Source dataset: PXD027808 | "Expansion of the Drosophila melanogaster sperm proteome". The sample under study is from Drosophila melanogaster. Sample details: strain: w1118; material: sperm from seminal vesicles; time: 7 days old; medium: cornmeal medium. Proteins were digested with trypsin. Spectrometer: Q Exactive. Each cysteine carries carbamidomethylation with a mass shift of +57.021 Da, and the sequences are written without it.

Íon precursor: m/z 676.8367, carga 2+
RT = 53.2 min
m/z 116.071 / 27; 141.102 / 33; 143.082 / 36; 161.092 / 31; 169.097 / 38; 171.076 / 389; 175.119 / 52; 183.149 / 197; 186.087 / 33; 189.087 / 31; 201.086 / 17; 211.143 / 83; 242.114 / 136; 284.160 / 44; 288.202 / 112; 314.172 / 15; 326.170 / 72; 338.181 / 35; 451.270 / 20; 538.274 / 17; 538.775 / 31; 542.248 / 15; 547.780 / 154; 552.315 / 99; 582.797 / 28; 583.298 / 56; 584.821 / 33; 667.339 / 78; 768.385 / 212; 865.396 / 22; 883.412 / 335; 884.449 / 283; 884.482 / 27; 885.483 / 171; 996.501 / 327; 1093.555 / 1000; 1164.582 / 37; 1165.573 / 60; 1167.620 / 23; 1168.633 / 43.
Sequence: STAPLDTDTIYR
Assignment confidence: 99%
Competing matches: nothing close
Mods: none
Bonds covered: 10 of 11
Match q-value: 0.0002
From protein: GH14048p (anon-WO0140519.212, Q9VE97)
Protein positions: 62-73
Order not fixed by the main ion series: S1-T2
Peak labels:
  141.102 int AP-28
  161.092 a2
  169.097 int AP
  171.076 b2-18
  175.119 y1
  183.149 int PL-28
  189.087 b2
  211.143 int PL
  242.114 b3-18
  326.170 int PLD
  338.181 y2
  451.270 y3
  538.274 y9-18^2+
  538.775 y9-17^2+
  542.248 int PLDTD
  552.315 y4
  582.797 y10^2+
  667.339 y5
  768.385 y6
  865.396 y7-18
  883.412 y7
  996.501 y8
  1093.555 y9
  1164.582 y10